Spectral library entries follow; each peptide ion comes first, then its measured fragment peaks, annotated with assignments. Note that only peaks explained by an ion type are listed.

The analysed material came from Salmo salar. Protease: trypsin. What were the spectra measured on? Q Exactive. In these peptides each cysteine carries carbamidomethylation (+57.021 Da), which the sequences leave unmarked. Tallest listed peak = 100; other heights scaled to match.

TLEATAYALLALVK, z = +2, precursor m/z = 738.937
1262.726   8 [y12]; 1133.691   8 [y11]; 1062.662   12 [y10]; 961.608   14 [y9]; 890.566   16 [y8]; 727.507   14 [y7]; 656.468   9 [y6]; 543.386   7 [y5]
430.301   14 [y4]; 419.228   6 [internal AYAL]; 359.264   6 [y3]; 344.181   14 [b3]; 298.211   10 [internal ALL]; 246.181   7 [y2]; 235.107   8 [internal AY]; 215.139   40 [b2]
187.144   100 [a2]
Certainty: very high

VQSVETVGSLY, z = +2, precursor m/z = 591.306
725.375   7 [b7-H2O]; 644.319   26 [b6]; 626.313   39 [b6-H2O]; 543.278   8 [b5]; 414.231   14 [b4]; 396.223   19 [b4-H2O]; 315.166   32 [b3]; 295.165   44 [y2]
228.134   54 [b2]; 182.081   100 [y1]
Certainty: very high

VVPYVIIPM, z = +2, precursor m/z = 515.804
586.358   8 [internal PYVII]; 572.344   6 [y5]; 473.275   44 [y4]; 459.261   6 [b4]; 431.263   1 [a4]; 360.191   91 [y3]; 326.244   1 [internal VII]; 261.123   57 [internal PY]
247.110   100 [y2]; 233.128   21 [internal PY-CO]; 171.149   26 [a2]
Certainty: high